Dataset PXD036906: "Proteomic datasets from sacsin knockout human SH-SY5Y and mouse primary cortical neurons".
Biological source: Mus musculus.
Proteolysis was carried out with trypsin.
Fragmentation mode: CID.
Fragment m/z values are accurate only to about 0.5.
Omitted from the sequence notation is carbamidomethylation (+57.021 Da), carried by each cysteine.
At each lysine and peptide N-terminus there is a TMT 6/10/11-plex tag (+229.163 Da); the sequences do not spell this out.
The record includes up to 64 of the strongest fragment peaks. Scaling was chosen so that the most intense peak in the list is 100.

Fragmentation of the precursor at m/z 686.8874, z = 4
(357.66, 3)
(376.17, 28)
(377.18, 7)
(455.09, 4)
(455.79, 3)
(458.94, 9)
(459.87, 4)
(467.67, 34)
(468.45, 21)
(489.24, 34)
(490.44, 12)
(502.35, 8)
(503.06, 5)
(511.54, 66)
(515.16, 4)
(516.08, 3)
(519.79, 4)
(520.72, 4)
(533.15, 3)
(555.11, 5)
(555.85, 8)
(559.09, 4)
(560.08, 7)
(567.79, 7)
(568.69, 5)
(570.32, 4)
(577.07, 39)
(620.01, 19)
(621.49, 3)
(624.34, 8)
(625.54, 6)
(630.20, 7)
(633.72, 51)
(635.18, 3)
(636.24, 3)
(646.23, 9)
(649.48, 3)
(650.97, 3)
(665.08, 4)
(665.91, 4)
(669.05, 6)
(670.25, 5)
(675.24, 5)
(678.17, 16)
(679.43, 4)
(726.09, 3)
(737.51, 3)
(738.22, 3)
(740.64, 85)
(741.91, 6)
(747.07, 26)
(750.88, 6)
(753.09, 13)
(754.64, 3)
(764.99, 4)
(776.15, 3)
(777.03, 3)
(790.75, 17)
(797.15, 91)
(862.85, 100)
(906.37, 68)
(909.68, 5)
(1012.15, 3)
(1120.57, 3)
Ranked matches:
#1 LLNPEIEAEQILMSPNSFIK, probability 0.90
Modifications: only the fixed ones
Chemical formula: C119[13C]8H208N26[15N]2O36S
Calculated mass: 2743.5236 Da
Precursor mass error: -1.1 ppm
Share of listed intensity explained: 68%
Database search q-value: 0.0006
Protein: Nuclear pore membrane glycoprotein 210 (Nup210, Q9QY81)
Residues: 1288-1307
Measured neutral mass: 2743.520 Da
Residues the ladder does not order: L1-N3, P4-E9, Q10-I11, P15-F18
Peak identities:
y1: 376.17
y1 isotope: 377.18
y6(2+): 467.67
y2: 489.24
y2 isotope: 490.44
y7(2+): 511.54
b3: 570.32
y8(2+): 577.07
b9(2+): 620.01
y9(2+): 633.72
b4-H2O: 649.48
b11(2+): 740.64
b12(2+): 797.15
b13(2+): 862.85
b14(2+): 906.37